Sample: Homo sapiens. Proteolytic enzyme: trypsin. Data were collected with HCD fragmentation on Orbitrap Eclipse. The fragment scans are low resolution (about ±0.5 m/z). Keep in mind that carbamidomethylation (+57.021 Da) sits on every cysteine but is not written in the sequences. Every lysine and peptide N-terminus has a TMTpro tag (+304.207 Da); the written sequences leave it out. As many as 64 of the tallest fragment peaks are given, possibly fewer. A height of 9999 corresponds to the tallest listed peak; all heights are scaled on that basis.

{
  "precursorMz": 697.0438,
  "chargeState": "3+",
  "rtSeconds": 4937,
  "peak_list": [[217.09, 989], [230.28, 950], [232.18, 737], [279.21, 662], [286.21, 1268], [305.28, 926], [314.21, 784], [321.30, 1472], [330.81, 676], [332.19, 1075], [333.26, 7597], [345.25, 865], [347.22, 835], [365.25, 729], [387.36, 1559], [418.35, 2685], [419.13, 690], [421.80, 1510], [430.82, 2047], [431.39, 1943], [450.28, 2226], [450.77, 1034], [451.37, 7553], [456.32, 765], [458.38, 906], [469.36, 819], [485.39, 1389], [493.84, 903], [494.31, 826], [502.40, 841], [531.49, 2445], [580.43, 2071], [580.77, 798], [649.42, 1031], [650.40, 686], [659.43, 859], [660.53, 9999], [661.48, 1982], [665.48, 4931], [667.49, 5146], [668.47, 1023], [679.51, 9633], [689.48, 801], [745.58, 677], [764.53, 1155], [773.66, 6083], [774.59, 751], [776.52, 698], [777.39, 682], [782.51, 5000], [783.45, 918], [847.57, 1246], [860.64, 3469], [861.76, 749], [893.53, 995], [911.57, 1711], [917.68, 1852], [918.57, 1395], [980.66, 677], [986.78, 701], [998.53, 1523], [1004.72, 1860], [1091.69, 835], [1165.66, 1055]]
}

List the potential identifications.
{"ILELSGSSSEDSEK": "near certain"}

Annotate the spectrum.
b3++ 330.81 | b1 418.35 | y1 451.37 | y5++ 456.32 | b7-H2O++ 493.84 | b2 531.49 | y2 580.43 | b3 660.53 | b3 M+1 661.48 | y3 667.49 | y3 M+1 668.47 | a4 745.58 | y4-H2O 764.53 | b4 773.66 | b4 M+1 774.59 | y4 782.51 | y4 M+1 783.45 | b5 860.64 | b5 M+1 861.76 | y5-H2O 893.53 | y5 911.57 | b6 917.68 | b6 M+1 918.57 | y6-H2O 980.66 | b7-H2O 986.78 | y6 998.53 | b7 1004.72 | b8 1091.69

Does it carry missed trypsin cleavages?
Zero.